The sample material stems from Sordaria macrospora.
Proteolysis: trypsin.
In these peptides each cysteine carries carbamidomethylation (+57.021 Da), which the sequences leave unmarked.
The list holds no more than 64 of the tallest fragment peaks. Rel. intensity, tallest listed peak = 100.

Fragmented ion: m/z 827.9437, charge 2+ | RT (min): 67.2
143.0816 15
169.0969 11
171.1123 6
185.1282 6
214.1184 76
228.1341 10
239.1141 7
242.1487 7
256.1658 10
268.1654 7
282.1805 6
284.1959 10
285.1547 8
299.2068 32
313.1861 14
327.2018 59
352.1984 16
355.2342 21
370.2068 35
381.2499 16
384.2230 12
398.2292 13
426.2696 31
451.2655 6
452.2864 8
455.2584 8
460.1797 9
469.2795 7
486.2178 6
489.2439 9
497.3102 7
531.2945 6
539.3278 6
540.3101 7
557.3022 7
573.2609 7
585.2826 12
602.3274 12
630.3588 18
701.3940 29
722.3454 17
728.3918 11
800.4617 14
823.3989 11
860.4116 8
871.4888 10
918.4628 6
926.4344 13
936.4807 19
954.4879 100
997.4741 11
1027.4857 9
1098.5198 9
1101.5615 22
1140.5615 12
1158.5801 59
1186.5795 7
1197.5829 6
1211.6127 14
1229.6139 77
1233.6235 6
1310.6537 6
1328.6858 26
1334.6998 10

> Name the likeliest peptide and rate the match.
AAALVAGFPESTAVHTL
Est. probability: 99%

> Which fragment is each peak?
y9+ at 954.49; y12+ at 1229.61; b3+ at 214.12; y11+ at 1158.58; b4+ at 327.20; y3+ at 370.21; a4+ at 299.21; b5+ at 426.27; b8+ at 701.39; y13+ at 1328.69; y10+ at 1101.56; int(AALV) at 355.23; y9-H2O+ at 936.48; y3-H2O+ at 352.20; b2+ at 143.08; y12-H2O+ at 1211.61; y11-H2O+ at 1140.56; y7+ at 728.39; int(VAG) at 228.13; int(ALV) at 284.20; int(AAL) at 256.17; y5+ at 540.31; int(HT) at 239.11; b6+ at 497.31; y4+ at 469.28; int(VA) at 171.11; y4-H2O+ at 451.27; int(AL) at 185.13; int(PESTA) at 486.22; y13-H2O+ at 1310.65

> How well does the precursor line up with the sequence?
That is an error of +0.1 ppm, since the calculated m/z is 827.9436.

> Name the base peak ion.
Assignment for m/z 954.4879: y9+, i.e. the last 9 residues (PESTAVHTL), charge 1+.

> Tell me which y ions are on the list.
y3, y4, y5, y7, y9, y10, y11, y12 and y13.

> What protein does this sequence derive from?
acetyl-CoA C-acyltransferase (SMACR_03432, A0A8S8ZM99), residues 99 to 115.